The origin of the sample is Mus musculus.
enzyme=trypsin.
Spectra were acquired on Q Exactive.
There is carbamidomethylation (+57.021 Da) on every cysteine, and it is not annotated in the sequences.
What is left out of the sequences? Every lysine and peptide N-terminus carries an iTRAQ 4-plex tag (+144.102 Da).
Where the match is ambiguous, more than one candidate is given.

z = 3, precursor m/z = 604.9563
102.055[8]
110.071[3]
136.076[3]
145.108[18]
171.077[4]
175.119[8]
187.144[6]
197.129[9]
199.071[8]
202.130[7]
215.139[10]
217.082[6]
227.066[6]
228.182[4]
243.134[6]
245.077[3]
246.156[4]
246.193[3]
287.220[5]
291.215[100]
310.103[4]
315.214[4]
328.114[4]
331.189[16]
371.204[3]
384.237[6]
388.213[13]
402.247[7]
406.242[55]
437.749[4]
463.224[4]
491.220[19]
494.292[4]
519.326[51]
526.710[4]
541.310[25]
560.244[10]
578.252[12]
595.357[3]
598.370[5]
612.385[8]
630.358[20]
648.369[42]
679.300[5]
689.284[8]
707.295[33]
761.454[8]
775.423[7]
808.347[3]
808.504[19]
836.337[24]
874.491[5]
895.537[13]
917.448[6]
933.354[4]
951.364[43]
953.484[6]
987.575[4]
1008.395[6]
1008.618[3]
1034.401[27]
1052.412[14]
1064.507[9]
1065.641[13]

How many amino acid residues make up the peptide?
Residues: 12.

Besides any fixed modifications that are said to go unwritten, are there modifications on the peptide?
No modification to report.

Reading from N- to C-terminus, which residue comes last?
Lysine [K].

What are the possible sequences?
WCSEEDTLELDK
Est. probability: 0.99

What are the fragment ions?
102.055 immonium E | 145.108 tag ion | 187.144 int(TL-CO) | 197.129 int(TL-H2O) | 199.071 int(SE-H2O) | 215.139 int(TL) | 217.082 int(SE) | 227.066 int(ED-H2O) | 243.134 int(LE) | 245.077 int(ED) | 291.215 y1 | 331.189 b1 | 406.242 y2 | 463.224 a2 | 491.220 b2 | 519.326 y3 | 560.244 b3-H2O | 578.252 b3 | 630.358 y4-H2O | 648.369 y4 | 679.300 a4 | 689.284 b4-H2O | 707.295 b4 | 761.454 y5 | 808.347 a5 | 836.337 b5 | 933.354 b6-H2O | 951.364 b6 | 1034.401 b7-H2O | 1052.412 b7

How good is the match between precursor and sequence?
The theoretical m/z is 604.9570, which gives an error of -1.1 ppm.

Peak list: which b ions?
b1, b2, b3, b4, b5, b6 and b7.